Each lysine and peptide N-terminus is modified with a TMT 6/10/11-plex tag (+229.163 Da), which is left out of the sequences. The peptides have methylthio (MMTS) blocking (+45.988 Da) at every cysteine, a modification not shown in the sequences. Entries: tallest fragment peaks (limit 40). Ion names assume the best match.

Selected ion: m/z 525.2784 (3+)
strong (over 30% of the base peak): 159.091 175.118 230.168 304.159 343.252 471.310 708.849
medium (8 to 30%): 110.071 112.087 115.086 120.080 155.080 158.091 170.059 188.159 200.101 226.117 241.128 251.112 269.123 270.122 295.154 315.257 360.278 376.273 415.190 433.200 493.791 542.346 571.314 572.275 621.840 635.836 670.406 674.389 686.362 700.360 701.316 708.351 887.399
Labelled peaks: 175.118 y(1) +R | 304.159 y(2) +E | 433.200 y(3) +E | 295.154 y(4) 2+ +R | 343.252 b(1) +L | 471.310 b(2) +Q | 542.346 b(3) +A | 670.406 b(4) +Q | 571.314 b(7) 2+ +WER | 635.836 b(8) 2+ +E | 700.360 b(9) 2+ +E | 158.091 y(1)-NH3 | 415.190 y(3)-H2O | 572.275 y(4)-NH3 | 701.316 y(5)-NH3 | 887.399 y(6)-NH3 | 315.257 a(1) | 200.101 internal QA | 112.087 immonium R-NH3 | 159.091 immonium W | 230.168 tag ion
Shortlist:
- LQAQWEREER (confidence 99%)
Mods: only the fixed ones | Molecular formula: C65[13C]4H109N20[15N]O21 | Calculated mass: 1572.8211 Da | Bonds covered: 8 of 9 | Neutral mass: 1572.813 Da | Stretches of unproven order: W5-E6

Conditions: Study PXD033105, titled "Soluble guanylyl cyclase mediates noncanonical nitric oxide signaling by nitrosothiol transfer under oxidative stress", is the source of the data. Species listed for the study: Mus musculus and Rattus norvegicus. Digestion of the proteins employed trypsin. Recorded on Q Exactive HF.